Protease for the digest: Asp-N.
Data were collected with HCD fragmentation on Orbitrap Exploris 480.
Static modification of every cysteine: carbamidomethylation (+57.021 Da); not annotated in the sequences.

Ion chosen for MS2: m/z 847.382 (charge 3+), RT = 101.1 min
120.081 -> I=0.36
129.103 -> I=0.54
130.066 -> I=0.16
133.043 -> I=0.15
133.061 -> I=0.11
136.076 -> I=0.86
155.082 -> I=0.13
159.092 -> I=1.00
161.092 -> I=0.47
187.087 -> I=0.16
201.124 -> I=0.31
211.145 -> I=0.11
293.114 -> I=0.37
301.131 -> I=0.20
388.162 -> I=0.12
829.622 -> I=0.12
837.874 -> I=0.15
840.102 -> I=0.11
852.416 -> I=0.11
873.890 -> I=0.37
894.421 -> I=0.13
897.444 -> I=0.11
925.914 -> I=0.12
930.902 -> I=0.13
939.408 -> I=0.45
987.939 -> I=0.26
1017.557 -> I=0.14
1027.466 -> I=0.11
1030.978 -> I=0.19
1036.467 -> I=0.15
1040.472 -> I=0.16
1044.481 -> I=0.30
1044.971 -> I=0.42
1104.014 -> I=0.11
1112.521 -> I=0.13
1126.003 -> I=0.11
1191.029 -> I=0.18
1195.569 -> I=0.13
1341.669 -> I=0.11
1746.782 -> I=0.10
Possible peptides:
  GGWSCSLAEYIRHNDMPIYEAA 90%
Molecular formula: C111H162N30O35S2; Calculated monoisotopic mass: 2539.1260 Da; Explained intensity: 56%; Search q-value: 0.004; Specificity: one end was not made by the enzyme; Order not shown by the fragments: G1-W3, C5-D15
Peak annotations: 159.09: imm W; 136.08: imm Y; 161.09: y2; 939.41: b16++; 873.89: b15++; 293.11: EY internal; 201.12: SL internal; 1044.48: b18++; 987.94: b17++; 301.13: b3; 133.04: imm C(cam); 930.90: b16-NH3++; 388.16: b4; 1126.00: b19++; 211.15: PI internal; 1746.78: b15